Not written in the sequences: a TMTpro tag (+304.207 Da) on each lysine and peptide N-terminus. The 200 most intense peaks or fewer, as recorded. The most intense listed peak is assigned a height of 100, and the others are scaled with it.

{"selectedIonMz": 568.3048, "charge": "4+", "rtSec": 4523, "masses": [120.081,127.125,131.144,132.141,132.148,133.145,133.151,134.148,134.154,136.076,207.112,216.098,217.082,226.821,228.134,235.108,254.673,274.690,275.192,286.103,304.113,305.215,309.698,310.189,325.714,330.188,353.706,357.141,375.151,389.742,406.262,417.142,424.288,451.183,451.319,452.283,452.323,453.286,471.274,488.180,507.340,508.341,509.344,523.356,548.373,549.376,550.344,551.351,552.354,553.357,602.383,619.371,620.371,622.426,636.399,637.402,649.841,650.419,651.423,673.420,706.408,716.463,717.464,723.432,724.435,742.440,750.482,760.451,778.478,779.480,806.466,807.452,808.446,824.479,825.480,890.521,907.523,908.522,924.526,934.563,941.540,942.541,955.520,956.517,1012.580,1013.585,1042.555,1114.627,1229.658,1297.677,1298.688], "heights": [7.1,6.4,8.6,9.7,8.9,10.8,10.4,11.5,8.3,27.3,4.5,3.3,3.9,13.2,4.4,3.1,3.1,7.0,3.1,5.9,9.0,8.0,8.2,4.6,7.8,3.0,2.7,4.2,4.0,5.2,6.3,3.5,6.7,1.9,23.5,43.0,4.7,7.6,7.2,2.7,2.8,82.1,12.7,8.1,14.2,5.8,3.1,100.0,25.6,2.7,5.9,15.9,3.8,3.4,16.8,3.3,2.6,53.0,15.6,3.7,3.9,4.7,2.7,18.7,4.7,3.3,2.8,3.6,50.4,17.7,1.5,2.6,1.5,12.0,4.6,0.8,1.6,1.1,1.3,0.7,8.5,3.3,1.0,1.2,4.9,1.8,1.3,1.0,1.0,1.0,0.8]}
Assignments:
120.081,imm F
127.125,reporter ion
131.144,reporter ion
132.141,reporter ion
132.148,reporter ion
133.145,reporter ion
133.151,reporter ion
134.148,reporter ion
134.154,reporter ion
136.076,imm Y
207.112,int. YA-CO
216.098,int. SQ
217.082,int. TD
228.134,int. VQ
235.108,int. YA
254.673,y(2)++
286.103,int. TDS-H2O
304.113,int. TDS
305.215,whole tag
310.189,y(3)-NH3++
353.706,y(4)-NH3++
375.151,int. ATDS
424.288,a(1)+
451.183,int. YATD
451.319,y(1)+
452.283,b(1)+
452.323,y(1)+ isotope
453.286,b(1)+ isotope
508.341,y(2)+
509.344,y(2)+ isotope
523.356,a(2)+
551.351,b(2)+
552.354,b(2)+ isotope
553.357,b(2)+ 2nd isotope
619.371,y(3)-NH3+
620.371,y(3)-NH3+ isotope
622.426,a(3)+
636.399,y(3)+
637.402,y(3)+ isotope
650.419,b(3)+
651.423,b(3)+ isotope
706.408,y(4)-NH3+
723.432,y(4)+
724.435,y(4)+ isotope
750.482,a(4)+
778.478,b(4)+
779.480,b(4)+ isotope
806.466,y(5)-H2O+
807.452,y(5)-NH3+
824.479,y(5)+
825.480,y(5)+ isotope
941.540,b(5)+
942.541,b(5)+ isotope
955.520,y(6)+
956.517,y(6)+ isotope
1012.580,b(6)+
1013.585,b(6)+ isotope
1042.555,y(7)+
1297.677,b(9)-H2O+
1298.688,b(9)-H2O+ isotope
Likeliest peptide: FVVQYATDSMTSQGK, very strong, 99%
Mods: only the fixed ones
Chemical formula: C88[13C]14H162N20[15N]4O31S
Mass error: -0.4 ppm
Cleavages seen: 13 of 14
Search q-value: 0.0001
Observed mass: 2269.190 Da
Order not shown by the fragments: T7-D8
Likely interfering peptide: TPVASFQGGFASVPAPK (4+), giving y(2)+ 548.373, b(3)+ 602.383, b(4)+ 673.420, y(4)+ 716.463, b(5)+ 760.451, b(6)+ 907.523

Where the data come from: Protein digestion was performed with trypsin. MS used: Orbitrap Fusion Lumos.